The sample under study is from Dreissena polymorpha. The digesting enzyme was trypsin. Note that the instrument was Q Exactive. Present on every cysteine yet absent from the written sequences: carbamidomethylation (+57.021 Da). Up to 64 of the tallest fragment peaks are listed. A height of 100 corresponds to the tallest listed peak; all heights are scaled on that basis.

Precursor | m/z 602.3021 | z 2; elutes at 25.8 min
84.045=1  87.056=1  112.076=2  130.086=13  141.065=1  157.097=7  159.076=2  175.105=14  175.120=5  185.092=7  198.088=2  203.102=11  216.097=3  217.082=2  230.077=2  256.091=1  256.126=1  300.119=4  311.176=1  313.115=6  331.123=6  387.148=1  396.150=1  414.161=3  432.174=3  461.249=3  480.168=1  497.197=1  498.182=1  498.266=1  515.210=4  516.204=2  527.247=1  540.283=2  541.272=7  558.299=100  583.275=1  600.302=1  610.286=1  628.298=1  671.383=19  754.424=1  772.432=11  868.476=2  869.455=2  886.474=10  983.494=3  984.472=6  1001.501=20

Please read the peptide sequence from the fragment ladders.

A neutral mass of 1202.590 Da follows from the precursor at m/z 602.3021 with charge 2+.

y ions read from the C-terminal end; the starting point is water plus a proton (19.018):
y1 175.120: +156.102 = R
y(n) 461.249: +286.129 = a stretch that the mass alone does not identify
y(n) 558.299: +97.050 = P
y(n) 671.383: +113.084 = L/I
y(n) 772.432: +101.049 = T
y(n) 886.474: +114.042 = N
y(n) 1001.501: +115.027 = D
Last y ion to whole peptide (MH+): 202.10 = tentatively A + M, or T + T, order unknown

With a proton (1.007) as the starting point, the b ladder from the N-terminus reads:
b2 203.102: +202.095 = tentatively A + M, or T + T, order unknown
b4 432.174: +229.072 = tentatively D + N, order unknown

Sequence with mass gaps: {202.095}DNTLP{286.129}R. L is written for L/I.

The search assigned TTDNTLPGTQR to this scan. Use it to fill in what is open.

TT accounts for the 202.095 gap (calc. 202.095).
GTQ accounts for the 286.129 gap (calc. 286.128).
Its calculated mass is 1202.589 Da, and the precursor gives 1202.590.

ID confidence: secure
Labelled peaks: y1+ 175.120, y4+ 461.249, y5+ 558.299, y6+ 671.383, y7+ 772.432, y8+ 886.474, y9+ 1001.501, b2+ 203.102, b4+ 432.174, y5-NH3+ 541.272, y7-H2O+ 754.424, y8-NH3+ 869.455, y9-H2O+ 983.494, y9-NH3+ 984.472, b2-H2O+ 185.092, b3-H2O+ 300.119, b4-H2O+ 414.161, b5-H2O+ 515.210, b6-H2O+ 628.298, a2+ 175.105, internal GT-H2O 141.065, internal GT 159.076, internal NT-H2O 198.088, internal NT 216.097, internal TD 217.082, internal DN 230.077, internal TDN-H2O 313.115, internal TDN 331.123, imm Q-NH3 84.045, imm N 87.056